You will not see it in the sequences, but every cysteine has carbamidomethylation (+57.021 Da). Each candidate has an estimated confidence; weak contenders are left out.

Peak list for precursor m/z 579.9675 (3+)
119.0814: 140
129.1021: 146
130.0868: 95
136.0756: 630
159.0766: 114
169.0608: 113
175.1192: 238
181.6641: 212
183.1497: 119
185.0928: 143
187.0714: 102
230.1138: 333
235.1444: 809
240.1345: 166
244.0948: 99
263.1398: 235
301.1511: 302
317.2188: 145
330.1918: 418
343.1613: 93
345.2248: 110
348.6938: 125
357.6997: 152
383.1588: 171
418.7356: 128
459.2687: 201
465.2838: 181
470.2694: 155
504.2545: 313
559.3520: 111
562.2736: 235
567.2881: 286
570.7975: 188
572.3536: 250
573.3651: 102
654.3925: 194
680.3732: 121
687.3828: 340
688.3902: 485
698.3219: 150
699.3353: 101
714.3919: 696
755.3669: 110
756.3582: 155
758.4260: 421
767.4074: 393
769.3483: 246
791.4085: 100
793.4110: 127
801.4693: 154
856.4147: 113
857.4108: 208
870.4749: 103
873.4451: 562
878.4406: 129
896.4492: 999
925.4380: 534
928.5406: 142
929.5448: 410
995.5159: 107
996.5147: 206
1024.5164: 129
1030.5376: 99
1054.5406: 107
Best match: PRVDDDAVGVPLTGNGR
Confidence: 90%
Other possibilities: none close
Modified residues: none
Chemical formula: C72H120N24O26
Theoretical neutral mass: 1736.8806 Da
Intensity explained: 19%
Bonds covered: 7 of 16
Protein match: Steroid 3-ketoacyl-CoA thiolase FadA6 (fadA6, I6XHJ3)
Protein positions: 2-18
Organism: Mycobacterium tuberculosis
Measured neutral mass: 1736.881 Da
Order taken from the database: P1-D6, P11-L12, T13-G16
Peak identities: 175.1192 = y1; 348.6938 = y7-H2O 2+; 357.6997 = y7 2+; 504.2545 = y5; 698.3219 = b6; 714.3919 = y7; 769.3483 = b7; 870.4749 = y9; 925.4380 = b9; 996.5147 = a10; 1024.5164 = b10

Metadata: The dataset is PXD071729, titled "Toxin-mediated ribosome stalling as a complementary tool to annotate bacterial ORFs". Derived from Mycobacterium tuberculosis H37Rv. The digest was prepared with trypsin. Acquisition was done on Orbitrap Eclipse.